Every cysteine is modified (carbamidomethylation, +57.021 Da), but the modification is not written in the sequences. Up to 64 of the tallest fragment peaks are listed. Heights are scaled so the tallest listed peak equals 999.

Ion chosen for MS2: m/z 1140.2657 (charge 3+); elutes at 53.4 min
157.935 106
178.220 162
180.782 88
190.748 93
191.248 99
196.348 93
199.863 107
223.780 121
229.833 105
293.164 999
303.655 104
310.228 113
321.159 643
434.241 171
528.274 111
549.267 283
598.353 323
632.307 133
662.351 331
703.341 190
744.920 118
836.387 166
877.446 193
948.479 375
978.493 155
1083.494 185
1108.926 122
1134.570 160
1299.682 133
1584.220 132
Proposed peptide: (+26)-FFIDTANLAQIKEAQALGVLDGVTTNPSLM(ox)AK
Posterior probability: 40%
Other possibilities: another sequence or form [60%]
Observed mass: 3417.775 Da
Explained peaks: 293.164 (a2) | 321.159 (b2) | 434.241 (b3) | 549.267 (b4) | 598.353 (y6-CH4SO) | 632.307 (b5-H2O) | 662.351 (y6) | 703.341 (b6-H2O) | 877.446 (y8) | 948.479 (b8) | 978.493 (y9) | 1134.570 (y11)

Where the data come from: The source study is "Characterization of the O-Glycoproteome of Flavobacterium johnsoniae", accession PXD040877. The sample was sourced from Flavobacterium johnsoniae UW101. Sample conditions: strain: UW101; material: soluble fraction; extract: SDS-PAGE gel bands, trypsin digest. Digestion of the proteins employed trypsin. Spectra were acquired on Orbitrap Fusion Lumos.